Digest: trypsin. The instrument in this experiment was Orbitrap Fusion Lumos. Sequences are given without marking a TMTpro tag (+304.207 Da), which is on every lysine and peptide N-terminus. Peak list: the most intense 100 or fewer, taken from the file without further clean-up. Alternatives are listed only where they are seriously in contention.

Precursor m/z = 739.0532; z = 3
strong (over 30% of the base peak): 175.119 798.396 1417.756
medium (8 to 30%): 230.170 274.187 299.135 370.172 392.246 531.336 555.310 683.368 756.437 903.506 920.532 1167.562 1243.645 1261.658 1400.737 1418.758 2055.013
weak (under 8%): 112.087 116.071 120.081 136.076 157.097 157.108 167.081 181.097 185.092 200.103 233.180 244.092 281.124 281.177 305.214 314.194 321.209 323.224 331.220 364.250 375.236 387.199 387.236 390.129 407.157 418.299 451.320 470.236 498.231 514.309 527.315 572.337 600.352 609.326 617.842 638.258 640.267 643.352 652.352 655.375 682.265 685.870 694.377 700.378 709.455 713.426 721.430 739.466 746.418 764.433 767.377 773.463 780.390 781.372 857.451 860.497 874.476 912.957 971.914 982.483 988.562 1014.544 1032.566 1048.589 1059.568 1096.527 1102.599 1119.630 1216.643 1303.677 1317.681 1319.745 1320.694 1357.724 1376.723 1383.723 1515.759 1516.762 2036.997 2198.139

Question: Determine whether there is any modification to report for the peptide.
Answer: Nope.

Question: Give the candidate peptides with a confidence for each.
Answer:
- SYQDPSNAQFLESIRR, very high

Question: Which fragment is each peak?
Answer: imm. R-NH3 at 112.087, imm. F at 120.081, imm. Y at 136.076, internal PS-CO at 157.097, y1-H2O at 157.108, internal PS-H2O at 167.081, y1 at 175.119, internal PS at 185.092, internal AQ at 200.103, internal QD at 244.092, internal PSN-H2O at 281.124, internal PSN at 299.135, tag ion at 305.214, y2-NH3 at 314.194, y2 at 331.220, a1 at 364.250, internal PSNA at 370.172, y6++ at 387.236, b1 at 392.246, internal YQD at 407.157, internal PSNAQ at 498.231, y4-NH3 at 514.309, a2 at 527.315, y4 at 531.336, b2 at 555.310, y5-NH3 at 643.352, a3 at 655.375, b3 at 683.368, y12-H2O++ at 700.378, y6-NH3 at 756.437, y6 at 773.463, b4-H2O at 780.390, b4-NH3 at 781.372, b4 at 798.396, y7-NH3 at 903.506, y7 at 920.532, b6 at 982.483, y8 at 1048.589, b7 at 1096.527, y9-NH3 at 1102.599, y9 at 1119.630, b8 at 1167.562, y10-NH3 at 1216.643, y11-NH3 at 1303.677, y11 at 1320.694, y12-NH3 at 1400.737, y12 at 1417.756, y12 13C at 1418.758, y13-NH3 at 1515.759, y13-NH3 13C at 1516.762

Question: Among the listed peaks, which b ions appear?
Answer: b1, b2, b3, b4, b6, b7 and b8.